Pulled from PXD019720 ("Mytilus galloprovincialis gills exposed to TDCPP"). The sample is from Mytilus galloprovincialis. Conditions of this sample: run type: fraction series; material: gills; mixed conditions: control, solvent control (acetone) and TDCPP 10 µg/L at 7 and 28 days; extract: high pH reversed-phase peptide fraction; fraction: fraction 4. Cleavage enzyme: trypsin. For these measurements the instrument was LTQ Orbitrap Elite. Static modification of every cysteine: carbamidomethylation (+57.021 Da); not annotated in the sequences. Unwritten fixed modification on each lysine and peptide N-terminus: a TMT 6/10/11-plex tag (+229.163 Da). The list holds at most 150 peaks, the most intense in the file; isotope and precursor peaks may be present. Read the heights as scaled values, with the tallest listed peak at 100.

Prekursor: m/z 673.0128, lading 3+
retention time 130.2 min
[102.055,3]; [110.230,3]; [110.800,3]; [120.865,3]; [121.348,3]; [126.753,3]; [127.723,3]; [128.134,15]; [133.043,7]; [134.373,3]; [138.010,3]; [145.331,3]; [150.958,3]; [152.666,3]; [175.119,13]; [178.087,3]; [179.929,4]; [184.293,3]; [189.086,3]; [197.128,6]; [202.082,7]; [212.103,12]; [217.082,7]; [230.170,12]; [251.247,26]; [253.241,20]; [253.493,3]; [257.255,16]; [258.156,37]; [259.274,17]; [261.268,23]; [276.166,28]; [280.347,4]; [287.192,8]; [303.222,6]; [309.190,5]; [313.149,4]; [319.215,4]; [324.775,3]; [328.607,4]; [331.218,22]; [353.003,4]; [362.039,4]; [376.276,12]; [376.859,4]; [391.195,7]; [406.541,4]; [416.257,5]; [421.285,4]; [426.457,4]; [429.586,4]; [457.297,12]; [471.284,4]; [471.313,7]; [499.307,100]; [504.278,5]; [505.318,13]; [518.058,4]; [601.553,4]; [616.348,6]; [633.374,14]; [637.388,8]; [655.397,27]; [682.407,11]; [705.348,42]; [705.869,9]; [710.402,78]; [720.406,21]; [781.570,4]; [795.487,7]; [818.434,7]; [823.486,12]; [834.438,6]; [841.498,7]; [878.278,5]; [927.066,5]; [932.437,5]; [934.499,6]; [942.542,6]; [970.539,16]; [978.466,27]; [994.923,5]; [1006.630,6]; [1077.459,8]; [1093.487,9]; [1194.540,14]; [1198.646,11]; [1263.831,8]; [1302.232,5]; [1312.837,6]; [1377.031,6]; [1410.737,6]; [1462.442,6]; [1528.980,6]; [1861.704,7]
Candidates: {"TPAPNLTDCISNIDTR": "99%"}
Precursor error: +0.8 ppm
Explained intensity: 50%
Protein match: Charged multivesicular body protein 5 (MGAL_10B038051, A0A8B6D9F4)
Position in protein: 12-27
Neutral mass: 2016.017 Da
Order not fixed by the main ion series: P2-A3, P4-N5, S11-N12
Fragment annotation:
tag reporter: 128.134
Imm-C(cam): 133.043
y1+: 175.119
int(TD-CO): 189.086
int(SN): 202.082
int(PN): 212.103
int(TD): 217.082
cleaved tag: 230.170
y2-H2O+: 258.156
y2+: 276.166
a1+: 303.222
b1+: 331.218
y3+: 391.195
a3+: 471.313
b3+: 499.307
y4+: 504.278
a5+: 682.407
y6+: 705.348
b5+: 710.402
a6+: 795.487
y7+: 818.434
b6+: 823.486
y8+: 978.466
y9+: 1093.487
y10+: 1194.540
Likely co-fragmented peptide: GLGPTVSEIDVSQEK [z=3] - y1+ 376.276, b3+ 457.297, y2+ 505.318, y3+ 633.374, b5+ 655.397, y4+ 720.406, b7+ 841.498, y6+ 934.499, b8+ 970.539, b10+ 1198.646